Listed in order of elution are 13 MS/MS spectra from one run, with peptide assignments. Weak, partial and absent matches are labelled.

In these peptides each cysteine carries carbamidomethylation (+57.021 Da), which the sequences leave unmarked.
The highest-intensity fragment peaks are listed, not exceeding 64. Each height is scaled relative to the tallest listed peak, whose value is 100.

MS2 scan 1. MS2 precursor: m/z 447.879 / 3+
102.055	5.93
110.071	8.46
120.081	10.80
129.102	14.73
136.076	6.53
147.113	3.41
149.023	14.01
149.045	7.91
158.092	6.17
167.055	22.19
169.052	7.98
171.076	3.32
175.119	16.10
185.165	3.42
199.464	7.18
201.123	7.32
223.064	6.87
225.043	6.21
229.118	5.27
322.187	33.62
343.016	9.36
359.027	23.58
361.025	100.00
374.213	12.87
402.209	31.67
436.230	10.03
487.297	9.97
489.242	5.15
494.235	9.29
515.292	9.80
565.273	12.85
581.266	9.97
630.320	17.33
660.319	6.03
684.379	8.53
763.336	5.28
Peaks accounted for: [(175.119, "y1"), (322.187, "y2"), (436.230, "y3"), (565.273, "y4"), (402.209, "b4"), (515.292, "b5"), (630.320, "b6"), (158.092, "y1-NH3"), (763.336, "y6-CH4SO"), (374.213, "a4"), (487.297, "a5"), (102.055, "imm(E)"), (120.081, "imm(F)")]
Call: RSSALDM(ox)ENFR
Probability correct: 99%
Competing matches: -
Matched intensity: 38%
Cleavages seen: 7 of 10
Peptide ends: one end was not made by the enzyme
Order taken from the database: R1-A4

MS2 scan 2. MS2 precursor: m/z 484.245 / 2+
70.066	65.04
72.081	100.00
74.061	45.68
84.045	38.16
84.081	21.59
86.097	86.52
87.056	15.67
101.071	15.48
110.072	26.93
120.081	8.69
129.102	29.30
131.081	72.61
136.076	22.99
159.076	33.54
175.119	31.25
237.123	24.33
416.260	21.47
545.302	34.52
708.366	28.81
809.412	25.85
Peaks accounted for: [(175.119, "y1"), (416.260, "y3"), (545.302, "y4"), (708.366, "y5"), (809.412, "y6"), (159.076, "b2"), (131.081, "a2"), (74.061, "imm(T)"), (84.045, "imm(E-H2O)"), (86.097, "imm(L/I)"), (101.071, "imm(Q)"), (136.076, "imm(Y)")]
Call: SATYELQR
Probability correct: 99%
Competing matches: -
Matched intensity: 61%
Cleavages seen: 5 of 7
Peptide ends: one end was not made by the enzyme
Order taken from the database: S1-A2, L6-Q7

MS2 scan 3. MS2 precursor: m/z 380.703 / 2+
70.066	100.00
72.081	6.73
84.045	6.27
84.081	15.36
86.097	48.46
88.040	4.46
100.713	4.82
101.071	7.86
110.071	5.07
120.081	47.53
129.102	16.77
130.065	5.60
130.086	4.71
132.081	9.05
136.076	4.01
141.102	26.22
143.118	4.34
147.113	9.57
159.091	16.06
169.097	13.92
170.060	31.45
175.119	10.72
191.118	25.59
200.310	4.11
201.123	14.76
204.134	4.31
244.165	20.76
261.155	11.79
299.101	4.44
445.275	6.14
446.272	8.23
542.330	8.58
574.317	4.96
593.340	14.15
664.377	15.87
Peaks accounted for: [(147.113, "y1"), (204.134, "y2"), (261.155, "y3"), (445.275, "y5"), (574.317, "y6"), (129.102, "y1-H2O"), (130.086, "y1-NH3"), (84.045, "imm(E-H2O)"), (84.081, "imm(K-NH3)"), (86.097, "imm(L/I)"), (159.091, "imm(W)")]
Call: WEALGGK
Probability correct: 90%
Competing matches: -
Matched intensity: 27%
Cleavages seen: 5 of 6
Peptide ends: one end was not made by the enzyme
Order taken from the database: A3-L4

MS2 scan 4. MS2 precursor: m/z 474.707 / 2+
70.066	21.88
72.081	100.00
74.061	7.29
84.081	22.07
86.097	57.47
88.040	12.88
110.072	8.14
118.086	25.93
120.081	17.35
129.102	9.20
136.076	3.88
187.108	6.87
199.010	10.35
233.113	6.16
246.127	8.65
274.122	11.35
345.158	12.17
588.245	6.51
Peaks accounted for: [(118.086, "y1"), (233.113, "y2"), (274.122, "b2"), (345.158, "b3"), (588.245, "b5"), (246.127, "a2"), (72.081, "imm(V)"), (86.097, "imm(L/I)"), (88.040, "imm(D)")]
Call: CLAENAGDV
Probability correct: 99%
Competing matches: -
Matched intensity: 69%
Cleavages seen: 5 of 8
Peptide ends: one end was not made by the enzyme
Order taken from the database: C1-L2, E4-N5, A6-G7

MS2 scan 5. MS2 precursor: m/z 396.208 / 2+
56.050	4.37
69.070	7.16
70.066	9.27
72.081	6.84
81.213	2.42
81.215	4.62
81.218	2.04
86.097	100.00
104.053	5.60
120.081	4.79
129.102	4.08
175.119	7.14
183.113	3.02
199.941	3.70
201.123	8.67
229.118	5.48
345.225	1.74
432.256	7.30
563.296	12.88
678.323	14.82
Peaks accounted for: [(175.119, "y1"), (345.225, "y3"), (432.256, "y4"), (563.296, "y5"), (678.323, "y6"), (229.118, "b2"), (201.123, "a2"), (86.097, "imm(L/I)"), (104.053, "imm(M)")]
Call: IDMSGLR
Probability correct: 99%
Competing matches: -
Matched intensity: 76%
Cleavages seen: 5 of 6
Peptide ends: one end was not made by the enzyme
Order taken from the database: G5-L6

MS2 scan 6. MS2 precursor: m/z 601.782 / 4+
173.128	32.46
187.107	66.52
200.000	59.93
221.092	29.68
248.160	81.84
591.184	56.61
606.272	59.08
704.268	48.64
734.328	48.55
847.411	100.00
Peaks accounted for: [(248.160, "y2"), (606.272, "y5"), (734.328, "y6"), (847.411, "y7")]
Call: TDHIHAGMETTYTVLQNEDTK
Probability correct: 60%
Competing matches: -

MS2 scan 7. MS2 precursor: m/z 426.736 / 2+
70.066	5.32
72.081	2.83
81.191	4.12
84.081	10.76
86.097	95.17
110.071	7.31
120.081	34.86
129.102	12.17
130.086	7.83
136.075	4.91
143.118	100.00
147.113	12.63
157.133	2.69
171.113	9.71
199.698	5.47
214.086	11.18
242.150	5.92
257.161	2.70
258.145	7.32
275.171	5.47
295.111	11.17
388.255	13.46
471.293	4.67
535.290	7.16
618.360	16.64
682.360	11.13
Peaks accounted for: [(147.113, "y1"), (275.171, "y2"), (388.255, "y3"), (535.290, "y4"), (682.360, "y5"), (171.113, "b2"), (129.102, "y1-H2O"), (130.086, "y1-NH3"), (257.161, "y2-H2O"), (258.145, "y2-NH3"), (471.293, "y4-CH4SO"), (618.360, "y5-CH4SO"), (143.118, "a2"), (242.150, "internal LQ"), (295.111, "internal FM(ox)"), (84.081, "imm(K-NH3)"), (86.097, "imm(L/I)"), (120.081, "imm(F)")]
Call: GLFM(ox)LQK
Probability correct: 99%
Competing matches: -
Matched intensity: 89%
Cleavages seen: 5 of 6
Peptide ends: one end was not made by the enzyme
Order taken from the database: G1-L2

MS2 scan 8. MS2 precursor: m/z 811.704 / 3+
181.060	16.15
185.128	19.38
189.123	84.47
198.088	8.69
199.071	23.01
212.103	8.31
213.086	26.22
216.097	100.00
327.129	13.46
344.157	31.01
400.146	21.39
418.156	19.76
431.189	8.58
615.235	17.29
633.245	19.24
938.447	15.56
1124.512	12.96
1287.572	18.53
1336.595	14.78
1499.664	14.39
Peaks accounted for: [(189.123, "y2"), (216.097, "b2"), (344.157, "b3"), (431.189, "b4"), (633.245, "b6"), (198.088, "b2-H2O"), (199.071, "b2-NH3"), (327.129, "b3-NH3"), (615.235, "b6-H2O"), (185.128, "internal LA"), (212.103, "internal PN"), (213.086, "internal DP"), (418.156, "internal QSSD")]
Call: SQQSSDPDPNCVDRPVEGYLAV
Probability correct: 60%
Competing matches: -

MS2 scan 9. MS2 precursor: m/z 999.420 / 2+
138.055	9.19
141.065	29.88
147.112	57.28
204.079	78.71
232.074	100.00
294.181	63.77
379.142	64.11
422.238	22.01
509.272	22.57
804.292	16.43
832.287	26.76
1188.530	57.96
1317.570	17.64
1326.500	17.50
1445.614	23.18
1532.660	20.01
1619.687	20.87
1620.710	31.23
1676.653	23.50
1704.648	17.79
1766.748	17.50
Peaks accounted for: [(147.112, "y1"), (294.181, "y2"), (422.238, "y4"), (509.272, "y5"), (1317.570, "y11"), (1445.614, "y12"), (1532.660, "y13"), (1619.687, "y14"), (1766.748, "y15"), (232.074, "b2"), (379.142, "b3"), (832.287, "b7"), (1326.500, "b11"), (1704.648, "b15"), (204.079, "a2"), (804.292, "a7"), (1676.653, "a15")]
Call: CAFSSQEPYFSYSGAFK and a sodium ion in place of a proton (+21.982 Da), position not fixed by the fragments
Probability correct: 90%
Competing matches: -

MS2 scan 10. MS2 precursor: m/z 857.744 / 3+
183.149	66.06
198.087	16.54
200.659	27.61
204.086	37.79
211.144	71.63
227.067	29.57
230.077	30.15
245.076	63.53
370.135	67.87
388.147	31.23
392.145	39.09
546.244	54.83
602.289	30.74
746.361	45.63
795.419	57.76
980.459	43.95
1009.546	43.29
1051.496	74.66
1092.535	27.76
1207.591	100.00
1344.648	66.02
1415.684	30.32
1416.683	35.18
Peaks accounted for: [(546.244, "y5"), (746.361, "y7"), (980.459, "y9"), (1051.496, "y10"), (1207.591, "y12"), (1344.648, "y13"), (1415.684, "y14"), (1092.535, "y21 2+"), (230.077, "b3"), (388.147, "b5"), (370.135, "b5-H2O"), (183.149, "internal PL-CO"), (211.144, "internal PL"), (1416.683, "y14 M+1")]
Call: GDGGTPLVCEGLAHGVASFSLGPCGR
Probability correct: 90%
Competing matches: -
Matched intensity: 68%
Cleavages seen: 9 of 25
Peptide ends: one end was not made by the enzyme
Order taken from the database: G1-G3, G4-T5, P6-L12, G15-V16, S18-F19, S20-L21, G22-R26

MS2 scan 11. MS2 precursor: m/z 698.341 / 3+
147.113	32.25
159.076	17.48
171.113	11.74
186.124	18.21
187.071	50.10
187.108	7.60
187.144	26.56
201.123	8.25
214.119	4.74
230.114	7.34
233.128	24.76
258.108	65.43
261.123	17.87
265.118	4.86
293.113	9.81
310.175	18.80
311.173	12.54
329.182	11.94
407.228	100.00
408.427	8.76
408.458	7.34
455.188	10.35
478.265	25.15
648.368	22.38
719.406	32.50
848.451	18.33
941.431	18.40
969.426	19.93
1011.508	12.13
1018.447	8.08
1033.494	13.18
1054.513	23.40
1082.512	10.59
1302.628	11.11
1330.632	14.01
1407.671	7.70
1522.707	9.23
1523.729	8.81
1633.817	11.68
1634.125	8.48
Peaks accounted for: [(147.113, "y1"), (310.175, "y2"), (407.228, "y3"), (478.265, "y4"), (648.368, "y6"), (719.406, "y7"), (848.451, "y8"), (1011.508, "y9"), (1522.707, "y14"), (187.071, "b2"), (258.108, "b3"), (969.426, "b10"), (1082.512, "b11"), (159.076, "a2"), (230.114, "a3"), (941.431, "a10"), (1054.513, "a11"), (171.113, "internal AV"), (201.123, "internal VT"), (233.128, "internal PY-CO"), (261.123, "internal PY"), (265.118, "internal YE-CO"), (293.113, "internal YE")]
Call: ADAVTLDGGFIYEAGLAPYK plus a sodium ion in place of a proton (+21.982 Da), site not determined
Probability correct: 90%
Competing matches: -

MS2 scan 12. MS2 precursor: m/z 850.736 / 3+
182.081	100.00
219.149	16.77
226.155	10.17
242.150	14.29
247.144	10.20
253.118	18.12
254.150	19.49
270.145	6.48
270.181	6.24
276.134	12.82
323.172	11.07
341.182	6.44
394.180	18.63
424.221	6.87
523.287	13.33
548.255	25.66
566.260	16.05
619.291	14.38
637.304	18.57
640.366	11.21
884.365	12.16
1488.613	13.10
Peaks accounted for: [(182.081, "y1"), (253.118, "y2"), (247.144, "b2"), (394.180, "b3"), (566.260, "b5"), (637.304, "b6"), (884.365, "b8"), (1488.613, "b13"), (548.255, "b5-H2O"), (619.291, "b6-H2O"), (219.149, "a2"), (242.150, "internal LGA"), (254.150, "internal PGV"), (270.181, "internal VLG"), (276.134, "internal FQ"), (341.182, "internal PGVS")]
Call: FVM(ox)TAASCFQSQNPGVSTVVLGAY
Probability correct: 90%
Competing matches: -
Matched intensity: 85%
Cleavages seen: 8 of 23
Peptide ends: one end was not made by the enzyme
Order taken from the database: F1-V2, T4-A5, S7-C8, F9-N13, P14-G22

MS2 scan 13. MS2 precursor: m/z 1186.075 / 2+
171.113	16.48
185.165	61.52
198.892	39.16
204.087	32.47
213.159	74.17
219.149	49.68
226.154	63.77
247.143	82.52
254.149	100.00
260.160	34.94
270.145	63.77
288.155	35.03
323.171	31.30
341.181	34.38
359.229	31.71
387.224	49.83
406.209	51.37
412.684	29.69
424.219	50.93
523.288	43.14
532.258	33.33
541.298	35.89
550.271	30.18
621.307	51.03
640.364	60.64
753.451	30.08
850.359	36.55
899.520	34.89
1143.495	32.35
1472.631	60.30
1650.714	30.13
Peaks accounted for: [(260.160, "y3"), (359.229, "y4"), (899.520, "y10"), (247.143, "b2"), (550.271, "b5"), (621.307, "b6"), (1143.495, "b10"), (1472.631, "b13"), (532.258, "b5-H2O"), (850.359, "b8-H2O"), (219.149, "a2"), (254.149, "internal PGV"), (270.145, "internal VST-H2O"), (288.155, "internal VST"), (341.181, "internal PGVS"), (387.224, "internal VSTV"), (541.298, "internal PGVSTV")]
Call: FVMTAASCFQSQNPGVSTVVLGA
Probability correct: 90%
Competing matches: -
Matched intensity: 56%
Cleavages seen: 7 of 22
Peptide ends: one end was not made by the enzyme
Order taken from the database: F1-V2, M3-A5, S7-Q10, S11-N13, P14-V19, L21-A23

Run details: Derived from Homo sapiens. Conditions of this sample: material: neutrophil extracellular trap proteins (nuclease-released); treatment: PMA (phorbol 12-myristate 13-acetate); dose: 50 nM; time: 4 h stimulation; medium: RPMI 1640 with 2% human AB serum. The peptides result from digestion with trypsin. The experiment used Q Exactive as its mass spectrometer.